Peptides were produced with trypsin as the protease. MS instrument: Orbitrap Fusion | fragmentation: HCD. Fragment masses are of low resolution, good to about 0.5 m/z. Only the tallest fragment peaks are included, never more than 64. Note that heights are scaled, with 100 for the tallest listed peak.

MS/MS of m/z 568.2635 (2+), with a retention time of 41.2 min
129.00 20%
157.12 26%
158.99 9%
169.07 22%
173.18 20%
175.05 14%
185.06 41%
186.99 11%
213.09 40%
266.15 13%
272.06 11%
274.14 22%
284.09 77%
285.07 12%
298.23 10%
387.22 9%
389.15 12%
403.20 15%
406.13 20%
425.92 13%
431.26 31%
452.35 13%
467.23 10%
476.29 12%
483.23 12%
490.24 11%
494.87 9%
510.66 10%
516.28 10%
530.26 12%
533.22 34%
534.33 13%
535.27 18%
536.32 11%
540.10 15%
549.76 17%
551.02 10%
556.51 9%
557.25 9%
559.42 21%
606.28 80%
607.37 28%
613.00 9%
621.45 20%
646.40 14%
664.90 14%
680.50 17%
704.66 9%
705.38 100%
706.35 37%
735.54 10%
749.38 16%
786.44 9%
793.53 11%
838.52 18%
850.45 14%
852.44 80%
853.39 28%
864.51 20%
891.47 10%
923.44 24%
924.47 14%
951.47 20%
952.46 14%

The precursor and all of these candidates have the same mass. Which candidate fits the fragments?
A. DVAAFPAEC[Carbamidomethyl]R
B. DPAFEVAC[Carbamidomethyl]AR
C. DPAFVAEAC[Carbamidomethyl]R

Pick C, DPAFVAEAC[Carbamidomethyl]R.

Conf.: 0.99
Matched peaks: 705.38 y6; 606.28 y5; 852.44 y7; 284.09 b3; 185.06 a2; 213.09 b2; 706.35 y6 iso1; 431.26 b4; 607.37 y5 iso1; 853.39 y7 iso1; 157.12 y1-H2O; 923.44 y8; 559.42 prec-H2O++; 406.13 y3; 535.27 y4; 403.20 a4; 924.47 y8 iso1; 175.05 y1; 266.15 b3-H2O; 530.26 b5; 389.15 y3-NH3